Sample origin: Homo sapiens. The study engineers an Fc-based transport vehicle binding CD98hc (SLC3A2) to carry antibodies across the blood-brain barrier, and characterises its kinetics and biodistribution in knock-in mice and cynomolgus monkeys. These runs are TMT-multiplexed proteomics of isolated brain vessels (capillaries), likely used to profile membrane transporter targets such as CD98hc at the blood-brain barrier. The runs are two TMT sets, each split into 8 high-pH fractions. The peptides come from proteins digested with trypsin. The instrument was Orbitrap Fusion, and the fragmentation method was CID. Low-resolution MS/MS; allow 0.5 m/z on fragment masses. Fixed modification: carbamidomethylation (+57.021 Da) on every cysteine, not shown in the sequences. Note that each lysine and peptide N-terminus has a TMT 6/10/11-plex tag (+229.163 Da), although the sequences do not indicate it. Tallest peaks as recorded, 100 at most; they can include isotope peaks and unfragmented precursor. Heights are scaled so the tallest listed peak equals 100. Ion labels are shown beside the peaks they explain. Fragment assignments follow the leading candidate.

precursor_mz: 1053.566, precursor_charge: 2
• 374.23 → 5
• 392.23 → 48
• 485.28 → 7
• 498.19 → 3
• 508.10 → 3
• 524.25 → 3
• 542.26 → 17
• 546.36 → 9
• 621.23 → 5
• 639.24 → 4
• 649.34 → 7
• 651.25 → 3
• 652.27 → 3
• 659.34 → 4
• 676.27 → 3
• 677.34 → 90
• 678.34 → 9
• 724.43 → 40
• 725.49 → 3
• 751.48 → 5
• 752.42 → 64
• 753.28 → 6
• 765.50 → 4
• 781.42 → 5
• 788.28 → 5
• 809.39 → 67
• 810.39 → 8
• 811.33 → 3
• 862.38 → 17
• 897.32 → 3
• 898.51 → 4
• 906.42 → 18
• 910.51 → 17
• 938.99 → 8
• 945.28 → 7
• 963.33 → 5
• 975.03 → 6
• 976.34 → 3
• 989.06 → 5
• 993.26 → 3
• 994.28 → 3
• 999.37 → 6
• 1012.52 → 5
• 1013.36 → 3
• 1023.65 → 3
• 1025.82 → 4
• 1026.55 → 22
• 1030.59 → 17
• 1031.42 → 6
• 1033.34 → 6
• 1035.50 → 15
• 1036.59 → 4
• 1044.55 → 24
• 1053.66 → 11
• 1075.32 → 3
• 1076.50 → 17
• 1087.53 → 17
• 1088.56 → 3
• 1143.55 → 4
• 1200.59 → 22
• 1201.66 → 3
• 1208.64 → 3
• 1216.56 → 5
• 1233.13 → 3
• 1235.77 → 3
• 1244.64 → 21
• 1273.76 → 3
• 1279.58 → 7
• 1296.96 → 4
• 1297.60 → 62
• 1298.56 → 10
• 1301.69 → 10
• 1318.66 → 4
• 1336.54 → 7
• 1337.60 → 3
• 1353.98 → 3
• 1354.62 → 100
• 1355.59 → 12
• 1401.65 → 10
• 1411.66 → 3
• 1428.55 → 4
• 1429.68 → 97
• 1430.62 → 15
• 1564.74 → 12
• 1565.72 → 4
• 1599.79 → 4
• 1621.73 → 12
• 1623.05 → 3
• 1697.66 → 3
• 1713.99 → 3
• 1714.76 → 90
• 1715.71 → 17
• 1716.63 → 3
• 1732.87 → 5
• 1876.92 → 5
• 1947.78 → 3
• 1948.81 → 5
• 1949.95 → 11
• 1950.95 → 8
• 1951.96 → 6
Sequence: unknown
Measured neutral mass: 2105.117 Da